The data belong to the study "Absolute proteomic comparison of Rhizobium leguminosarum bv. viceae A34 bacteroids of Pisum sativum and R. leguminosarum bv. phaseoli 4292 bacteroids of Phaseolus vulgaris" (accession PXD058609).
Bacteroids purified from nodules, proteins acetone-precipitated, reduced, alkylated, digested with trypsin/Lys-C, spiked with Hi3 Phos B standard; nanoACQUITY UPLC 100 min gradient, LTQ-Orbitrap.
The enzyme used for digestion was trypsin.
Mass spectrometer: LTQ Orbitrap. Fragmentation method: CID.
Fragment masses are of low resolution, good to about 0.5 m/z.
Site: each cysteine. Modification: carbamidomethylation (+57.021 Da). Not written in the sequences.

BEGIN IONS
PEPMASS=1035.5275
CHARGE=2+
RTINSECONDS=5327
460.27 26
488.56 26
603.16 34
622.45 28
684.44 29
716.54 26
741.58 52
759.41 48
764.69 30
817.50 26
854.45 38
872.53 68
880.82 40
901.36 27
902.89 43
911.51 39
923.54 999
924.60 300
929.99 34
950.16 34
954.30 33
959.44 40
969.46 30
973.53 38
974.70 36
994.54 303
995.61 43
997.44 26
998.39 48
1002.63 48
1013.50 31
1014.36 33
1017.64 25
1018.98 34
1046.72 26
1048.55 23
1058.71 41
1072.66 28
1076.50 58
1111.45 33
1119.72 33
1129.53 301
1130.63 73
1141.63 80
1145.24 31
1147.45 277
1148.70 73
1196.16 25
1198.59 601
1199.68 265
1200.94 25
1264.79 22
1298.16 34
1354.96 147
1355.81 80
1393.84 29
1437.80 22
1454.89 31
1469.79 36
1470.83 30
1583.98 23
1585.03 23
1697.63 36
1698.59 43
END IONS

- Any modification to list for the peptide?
  No modification to report.

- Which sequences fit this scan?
  IGMWLDGVGFAPPIENPEK
Conf.: 99%

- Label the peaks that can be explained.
  a4	460.27
b6	716.54
b8-H2O	854.45
b8	872.53
b9-H2O	911.51
y8	923.54
y8 iso1	924.60
y9	994.54
y9 iso1	995.61
a10	1048.55
b10	1076.50
b11-H2O	1129.53
b11-H2O iso1	1130.63
y10	1141.63
b11	1147.45
y11	1198.59
y11 iso1	1199.68
y13	1354.96
y13 iso1	1355.81
b14	1454.89
y14	1469.79
y14 iso1	1470.83
b15	1583.98
b15 iso1	1585.03